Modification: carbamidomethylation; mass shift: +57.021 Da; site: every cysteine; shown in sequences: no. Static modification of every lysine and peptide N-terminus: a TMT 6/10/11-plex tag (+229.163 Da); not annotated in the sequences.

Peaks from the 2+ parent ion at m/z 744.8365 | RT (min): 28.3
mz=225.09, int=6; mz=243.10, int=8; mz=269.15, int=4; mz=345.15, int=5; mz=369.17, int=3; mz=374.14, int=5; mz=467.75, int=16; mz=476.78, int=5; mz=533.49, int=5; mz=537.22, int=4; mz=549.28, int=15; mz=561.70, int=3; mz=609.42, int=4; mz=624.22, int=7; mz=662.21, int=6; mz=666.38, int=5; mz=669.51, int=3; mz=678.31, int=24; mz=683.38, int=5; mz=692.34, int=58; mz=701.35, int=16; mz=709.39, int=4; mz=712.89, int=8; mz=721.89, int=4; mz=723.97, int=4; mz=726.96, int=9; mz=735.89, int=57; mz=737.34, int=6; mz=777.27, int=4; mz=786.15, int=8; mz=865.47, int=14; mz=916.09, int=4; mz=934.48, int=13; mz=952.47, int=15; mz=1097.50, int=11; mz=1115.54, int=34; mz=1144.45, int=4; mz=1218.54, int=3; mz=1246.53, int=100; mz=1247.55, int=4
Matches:
* DYTGAQSYMHS 99%
PTMs: only the fixed ones | Chemical formula: C61[13C]4H94N15[15N]O22S | Bond coverage: 9 of 10 | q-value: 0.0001 | From protein: Isoform 3 of Myelin protein zero-like protein 1 (MPZL1, O95297-3) | Location: 199-209 | Protein's organism: Homo sapiens | Neutral mass: 1487.658 Da
Assigned peaks: 225.09 -> y2-H2O+; 243.10 -> y2+; 345.15 -> b1+; 374.14 -> y3+; 537.22 -> y4+; 609.42 -> b3+; 624.22 -> y5+; 666.38 -> b4+; 692.34 -> b10++; 709.39 -> a5+; 735.89 -> p-H2O++; 737.34 -> b5+; 865.47 -> b6+; 934.48 -> b7-H2O+; 952.47 -> b7+; 1097.50 -> b8-H2O+; 1115.54 -> b8+; 1144.45 -> y10+; 1218.54 -> a9+; 1246.53 -> b9+; 1247.55 -> b9+ isotope

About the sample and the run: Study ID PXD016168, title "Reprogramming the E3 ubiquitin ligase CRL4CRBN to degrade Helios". The sample under study is from Homo sapiens. Experimental condition: run type: fraction series; strain: Jurkat; material: cells; health: T-cell acute lymphoblastic leukemia cell line; time: 4 hours; tmt channels: vehicle (DMSO) x3, ALV1 1 µM, ALV2 1 µM; fraction: 3. enzyme=trypsin. Peptides were fragmented with CID and the spectra were recorded on Orbitrap Fusion Lumos. Fragments were measured at unit resolution, so match them within 0.5 m/z.